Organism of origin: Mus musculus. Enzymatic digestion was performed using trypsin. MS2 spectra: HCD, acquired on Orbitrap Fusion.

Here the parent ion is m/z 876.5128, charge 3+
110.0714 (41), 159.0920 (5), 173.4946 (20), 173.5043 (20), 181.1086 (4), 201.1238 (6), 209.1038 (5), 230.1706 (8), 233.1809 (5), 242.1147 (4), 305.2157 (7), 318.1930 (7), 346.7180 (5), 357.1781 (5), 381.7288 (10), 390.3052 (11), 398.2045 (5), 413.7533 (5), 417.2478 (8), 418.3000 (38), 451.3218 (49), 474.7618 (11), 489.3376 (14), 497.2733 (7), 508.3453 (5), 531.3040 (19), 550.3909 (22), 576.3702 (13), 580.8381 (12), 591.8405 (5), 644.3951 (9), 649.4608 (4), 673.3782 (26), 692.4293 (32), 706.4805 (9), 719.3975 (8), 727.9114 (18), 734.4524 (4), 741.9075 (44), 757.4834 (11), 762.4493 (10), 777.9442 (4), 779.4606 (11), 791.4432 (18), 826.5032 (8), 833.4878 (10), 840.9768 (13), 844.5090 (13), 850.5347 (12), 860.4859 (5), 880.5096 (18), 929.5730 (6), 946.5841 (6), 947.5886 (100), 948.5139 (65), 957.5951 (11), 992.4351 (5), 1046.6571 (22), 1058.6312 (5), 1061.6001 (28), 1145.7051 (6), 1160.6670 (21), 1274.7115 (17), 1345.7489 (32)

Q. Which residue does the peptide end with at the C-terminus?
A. K (lysine).

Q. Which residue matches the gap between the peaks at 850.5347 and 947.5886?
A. gap=97.0539; residue=proline (P); residue mass=97.0528

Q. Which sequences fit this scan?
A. [TMTpro]-IASWADIVNAHVVPGSGVVK[TMTpro] (99%)

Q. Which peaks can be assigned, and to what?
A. 110.0714 H immonium; 159.0920 W immonium; 181.1086 int AH-CO; 209.1038 int AH; 242.1147 int PGS; 305.2157 cleaved tag; 390.3052 a1; 398.2045 int PGSGV; 418.3000 b1; 451.3218 y1; 489.3376 b2; 497.2733 int PGSGVV; 550.3909 y2; 576.3702 b3; 649.4608 y3; 706.4805 y4; 734.4524 a4; 741.9075 b11 2+; 762.4493 b4; 791.4432 b12 2+; 833.4878 b5; 840.9768 b13 2+; 850.5347 y6; 929.5730 y7-H2O; 947.5886 y7; 948.5139 b6; 1046.6571 y8; 1061.6001 b7; 1160.6670 b8; 1274.7115 b9; 1345.7489 b10

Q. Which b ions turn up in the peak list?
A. b1, b2, b3, b4, b5, b6, b7, b8, b9, b10, b11, b12 and b13.

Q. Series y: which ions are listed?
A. y1, y2, y3, y4, y6, y7 and y8.

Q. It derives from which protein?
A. Uridine 5'-monophosphate synthase (Umps, P13439), residues 333 to 352.